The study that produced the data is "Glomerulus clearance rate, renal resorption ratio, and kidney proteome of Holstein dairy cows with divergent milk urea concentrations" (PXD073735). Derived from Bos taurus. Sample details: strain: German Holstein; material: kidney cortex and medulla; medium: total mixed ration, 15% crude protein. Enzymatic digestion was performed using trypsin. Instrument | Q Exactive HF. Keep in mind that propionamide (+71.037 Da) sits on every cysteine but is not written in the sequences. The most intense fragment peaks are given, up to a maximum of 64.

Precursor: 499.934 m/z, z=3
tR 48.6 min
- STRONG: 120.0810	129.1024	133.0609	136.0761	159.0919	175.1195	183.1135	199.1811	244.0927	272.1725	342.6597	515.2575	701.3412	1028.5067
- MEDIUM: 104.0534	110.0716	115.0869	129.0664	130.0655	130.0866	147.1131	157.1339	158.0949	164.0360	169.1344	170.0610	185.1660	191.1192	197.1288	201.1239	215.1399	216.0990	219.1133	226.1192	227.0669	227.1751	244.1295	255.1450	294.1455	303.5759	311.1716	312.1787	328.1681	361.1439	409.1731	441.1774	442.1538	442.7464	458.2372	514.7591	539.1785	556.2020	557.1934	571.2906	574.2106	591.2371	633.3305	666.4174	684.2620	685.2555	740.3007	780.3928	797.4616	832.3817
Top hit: LLDKPVMWGGEPR, probability 99%
Formula: C68H108N18O18S | Monoisotopic mass: 1496.7810 Da | Intensity explained: 54% | Cleavages seen: 8 of 12 | Residues whose order the peaks leave open: D3-K4, P5-V6, G10-E11
Assigned peaks:
- y1, 175.12
- y2, 272.17
- y4, 458.24
- y5, 515.26
- y6, 701.34
- y7, 832.38
- y9, 1028.51
- y9++, 514.76
- b2, 227.18
- b6, 666.42
- b7, 797.46
- y1-NH3, 158.09
- y2-NH3, 255.15
- y6-NH3++, 342.66
- a2, 199.18
- int PV-CO, 169.13
- int PV, 197.13
- int GGE, 244.09
- int DK, 244.13
- int PVM, 328.17
- imm(M), 104.05
- imm(W), 159.09